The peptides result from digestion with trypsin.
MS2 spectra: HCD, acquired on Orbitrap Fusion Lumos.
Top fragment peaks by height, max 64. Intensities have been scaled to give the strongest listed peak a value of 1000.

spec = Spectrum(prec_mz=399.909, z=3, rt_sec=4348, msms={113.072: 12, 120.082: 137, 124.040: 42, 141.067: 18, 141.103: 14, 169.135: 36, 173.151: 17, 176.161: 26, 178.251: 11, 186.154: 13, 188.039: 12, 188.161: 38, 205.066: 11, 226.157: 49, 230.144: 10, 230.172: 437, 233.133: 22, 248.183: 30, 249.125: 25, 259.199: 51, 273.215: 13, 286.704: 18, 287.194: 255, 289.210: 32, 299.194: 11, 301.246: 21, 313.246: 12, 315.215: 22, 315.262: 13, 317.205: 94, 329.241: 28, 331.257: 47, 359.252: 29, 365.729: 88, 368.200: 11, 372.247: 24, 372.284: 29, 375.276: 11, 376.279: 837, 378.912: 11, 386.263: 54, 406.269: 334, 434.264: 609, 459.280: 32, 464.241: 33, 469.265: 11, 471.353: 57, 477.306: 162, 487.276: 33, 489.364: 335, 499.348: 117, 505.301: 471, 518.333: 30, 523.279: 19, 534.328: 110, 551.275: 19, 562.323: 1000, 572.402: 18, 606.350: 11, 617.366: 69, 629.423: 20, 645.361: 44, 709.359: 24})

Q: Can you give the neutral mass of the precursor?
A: 1196.705 Da, found by subtracting 1.00728 from the m/z and multiplying the difference by 3.

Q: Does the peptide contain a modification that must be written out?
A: Yes. Present: a TMT 6/10/11-plex tag on the N-terminus, oxidation on M5 and a TMT 6/10/11-plex tag on K7.

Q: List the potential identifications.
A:
  [+229.1629]-GFAGM[+15.9949]IK[+229.1629]	0.99

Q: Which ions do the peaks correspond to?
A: imm. F at 120.08, int GM[+15.9949] at 205.07, whole tag at 230.17, a1 at 259.20, b1 at 287.19, y1-NH3 at 359.25, y1 at 376.28, a2 at 406.27, b2 at 434.26, y2-H2O at 471.35, a3 at 477.31, y2 at 489.36, b3 at 505.30, a4 at 534.33, b4 at 562.32, y3-CH4SO at 572.40, y4-CH4SO at 629.42, b5-CH4SO at 645.36, b5 at 709.36